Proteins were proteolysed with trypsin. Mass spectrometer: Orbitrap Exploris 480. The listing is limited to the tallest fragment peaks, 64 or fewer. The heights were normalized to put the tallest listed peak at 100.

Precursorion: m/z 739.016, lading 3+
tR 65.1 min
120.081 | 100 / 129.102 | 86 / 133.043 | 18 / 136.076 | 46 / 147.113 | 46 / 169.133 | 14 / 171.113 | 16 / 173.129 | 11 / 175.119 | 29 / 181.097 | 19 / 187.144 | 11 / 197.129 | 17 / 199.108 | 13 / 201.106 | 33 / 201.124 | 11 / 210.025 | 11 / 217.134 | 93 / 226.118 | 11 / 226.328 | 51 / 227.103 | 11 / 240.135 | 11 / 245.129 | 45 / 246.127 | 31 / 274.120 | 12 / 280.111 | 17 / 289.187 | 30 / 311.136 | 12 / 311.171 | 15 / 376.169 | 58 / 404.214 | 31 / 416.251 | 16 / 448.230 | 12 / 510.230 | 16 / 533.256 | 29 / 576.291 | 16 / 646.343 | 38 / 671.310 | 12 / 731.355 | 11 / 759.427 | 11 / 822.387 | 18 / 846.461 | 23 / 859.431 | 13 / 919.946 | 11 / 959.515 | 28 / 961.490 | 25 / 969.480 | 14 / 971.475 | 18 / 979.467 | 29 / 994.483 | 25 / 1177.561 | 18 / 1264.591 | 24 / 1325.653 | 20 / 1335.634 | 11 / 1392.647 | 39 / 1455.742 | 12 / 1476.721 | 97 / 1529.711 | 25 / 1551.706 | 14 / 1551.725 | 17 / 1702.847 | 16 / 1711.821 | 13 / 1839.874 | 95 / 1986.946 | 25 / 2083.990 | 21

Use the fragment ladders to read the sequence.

Neutral mass 2214.026 Da (precursor m/z 739.016, 3+).

y ions read from the C-terminal end; the starting point is water plus a proton (19.018):
y1 147.113: +128.095 = K
y3 289.187: +142.074 = maybe A + A
y4 404.214: +115.027 = D
y5 533.256: +129.042 = maybe E
y6 646.343: +113.087 = L/I
y7 759.427: +113.084 = L/I
y8 846.461: +87.034 = S
y9 961.490: +115.029 = D
y11 1177.561: +216.071 = maybe D + T, or E + S; order not shown
y12 1264.591: +87.030 = S
y13 1335.634: +71.043 = A
y14 1392.647: +57.013 = G
y15 1529.711: +137.064 = H
y? 1839.874: +310.163 = a gap, left open
y? 1986.946: +147.072 = F
y? 2083.990: +97.044 = P
Subtract the last y ion from the whole peptide (MH+): 131.04 = M

That gives MPF(310.163 Da)HGAS(216.071 Da)DSLL(129.042 Da)D(142.074 Da)K; these steps do not settle the rest. L stands for leucine or isoleucine, which have the same mass.

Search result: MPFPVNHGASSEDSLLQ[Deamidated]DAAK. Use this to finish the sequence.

PVN weighs 310.164, for the gap of 310.163.
SE weighs 216.075, for the gap of 216.071.
Q[Deamidated] weighs 129.043, for the gap of 129.042.
AA weighs 142.074, for the gap of 142.074.
Whole peptide: calculated 2214.026 Da, measured 2214.026.

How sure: 99%
Annotation: 147.113 = y1 | 289.187 = y3 | 404.214 = y4 | 533.256 = y5 | 646.343 = y6 | 759.427 = y7 | 846.461 = y8 | 961.490 = y9 | 1177.561 = y11 | 1264.591 = y12 | 1335.634 = y13 | 1392.647 = y14 | 1529.711 = y15 | 822.387 = y16++ | 1839.874 = y18 | 1986.946 = y19 | 2083.990 = y20 | 376.169 = b3 | 129.102 = y1-H2O | 201.124 = y2-NH3 | 1551.706 = b15-H2O | 201.106 = a2 | 169.133 = internal PV-CO | 197.129 = internal PV | 217.134 = internal PF-CO | 245.129 = internal PF | 311.171 = internal PVN | 448.230 = internal PVNH | 576.291 = internal PVNHGA | 120.081 = imm F